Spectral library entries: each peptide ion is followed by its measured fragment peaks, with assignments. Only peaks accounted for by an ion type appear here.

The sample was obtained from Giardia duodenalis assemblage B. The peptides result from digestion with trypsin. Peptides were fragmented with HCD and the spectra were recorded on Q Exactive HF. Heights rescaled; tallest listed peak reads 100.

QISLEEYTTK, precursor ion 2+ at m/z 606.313
84.0450 19 imm E-18
84.0815 18 imm K-17
86.0971 100 imm L/I
101.0715 19 a1
129.1025 36 y1-18
130.0867 18 y1-17
136.0757 29 imm Y
147.1126 35 y1
173.1283 45 internal IS-28
201.1238 27 internal IS
214.1550 94 a2
224.1392 27 b2-18
225.1236 11 b2-17
242.1503 19 b2
248.1608 26 y2
311.1722 11 b3-18
312.1555 12 b3-17
330.1666 10 internal SLE
349.2075 35 y3
512.2704 32 y4
597.3059 76 parent-18^2
641.3160 39 y5
682.3391 14 b6-18
752.3444 21 y6-18
770.3579 71 y6
883.4408 22 y7
970.4718 91 y8
Match confidence: 0.99

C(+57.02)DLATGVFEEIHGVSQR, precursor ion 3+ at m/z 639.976
133.0432 23 a1
175.1183 19 y1
244.1306 19 internal GVS
248.0713 16 a2
258.1451 15 internal TGV
276.0645 100 b2
277.1183 8 internal FE
342.1823 14 y6^2
361.1537 11 a3
389.1490 54 b3
390.2083 18 y3
527.7699 8 y9^2
546.2999 57 y5
601.2966 28 y10^2
679.3466 22 y12^2
683.3568 60 y6
729.8711 27 y13^2
756.3898 10 y14-18^2
765.3929 19 y14^2
796.4401 27 y7
925.4838 26 y8
1054.5251 28 y9
1201.5981 37 y10
Match confidence: 0.99

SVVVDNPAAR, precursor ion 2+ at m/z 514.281
72.0816 51 imm V
87.0559 11 imm N
88.0398 5 imm D
158.0928 4 y1-17
159.1128 100 a2
171.1493 28 internal VV-28
175.1188 22 y1
187.1078 87 b2
199.1442 13 internal VV
215.1025 4 internal VD
286.1764 22 b3
397.2184 4 y4-17
414.2459 17 y4
528.2897 34 y5
643.3159 48 y6
742.3834 42 y7
841.4529 41 y8
Match confidence: 0.99

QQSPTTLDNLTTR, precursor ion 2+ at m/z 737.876
175.1192 40 y1
239.1134 45 b2-18
240.0971 57 b2-17
257.1244 37 b2
326.1455 31 b3-18
327.1308 21 b3-17
377.2141 20 y3
566.3019 24 y10^2
604.3422 49 y5
719.3693 73 y6
728.8718 90 parent-18^2
832.4525 50 y7
933.4994 52 y8
1034.5406 30 y9
1131.6007 98 y10
1218.6316 100 y11
Match confidence: 0.99

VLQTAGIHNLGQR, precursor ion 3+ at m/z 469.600
101.0711 36 imm Q
110.0717 100 imm H
158.0923 18 y1-17
175.1194 72 y1
185.1649 96 a2
213.1596 23 b2
230.1134 26 internal TAG
360.1967 25 y3
362.6947 47 y6^2
447.7489 15 y8^2
473.2784 15 y4
483.2679 29 y9^2
533.7943 41 y10^2
587.3246 44 y5
588.8118 26 y11-18^2
589.3100 64 y11-17^2
724.3824 68 y6
894.4868 21 y8
Match confidence: 0.99